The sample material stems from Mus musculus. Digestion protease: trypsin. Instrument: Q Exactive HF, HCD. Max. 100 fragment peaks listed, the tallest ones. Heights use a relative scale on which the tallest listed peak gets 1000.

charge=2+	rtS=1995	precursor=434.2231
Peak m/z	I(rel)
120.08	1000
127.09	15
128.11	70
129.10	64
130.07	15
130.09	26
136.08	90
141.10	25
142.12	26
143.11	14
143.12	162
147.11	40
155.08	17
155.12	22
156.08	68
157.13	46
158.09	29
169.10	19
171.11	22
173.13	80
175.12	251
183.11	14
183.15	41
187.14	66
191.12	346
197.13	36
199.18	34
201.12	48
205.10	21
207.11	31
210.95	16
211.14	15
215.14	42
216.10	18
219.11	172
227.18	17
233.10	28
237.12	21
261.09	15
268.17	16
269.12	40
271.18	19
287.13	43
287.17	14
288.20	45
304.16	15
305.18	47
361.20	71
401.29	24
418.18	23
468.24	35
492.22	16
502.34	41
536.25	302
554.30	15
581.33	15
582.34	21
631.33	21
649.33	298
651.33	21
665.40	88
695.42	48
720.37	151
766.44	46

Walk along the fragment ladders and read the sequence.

The uncharged mass of the precursor at m/z 434.2231 (2+) is 866.432 Da.

y ladder, starting at 19.018 for water plus a proton, read from the C-terminus:
y1 175.12: +156.10 = R
y2 304.16: +129.04 = E
y4 536.25: +232.09 = a gap, perhaps M + T
y5 649.33: +113.08 = L/I
y6 720.37: +71.04 = A
From the last y ion to the whole peptide (MH+): 147.07 = F

So far the sequence reads FAL<232.09>ER, with masses in place of the unread parts. Read L as L or I.

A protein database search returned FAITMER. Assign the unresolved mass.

TM accounts for the 232.09 gap (calc. 232.088).
Calculated mass 866.432 Da; observed 866.432 Da.

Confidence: 0.98
Labelled peaks:
y1	175.12
y2	304.16
y4	536.25
y5	649.33
y6	720.37
b2	219.11
y1-NH3	158.09
y2-NH3	287.13
y3-NH3	418.18
y5-H2O	631.33
a2	191.12
int(IT-CO)	187.14
int(IT-H2O)	197.13
int(TM-CO)	205.10
int(IT)	215.14
int(TM)	233.10
int(ME)	261.09
imm(F)	120.08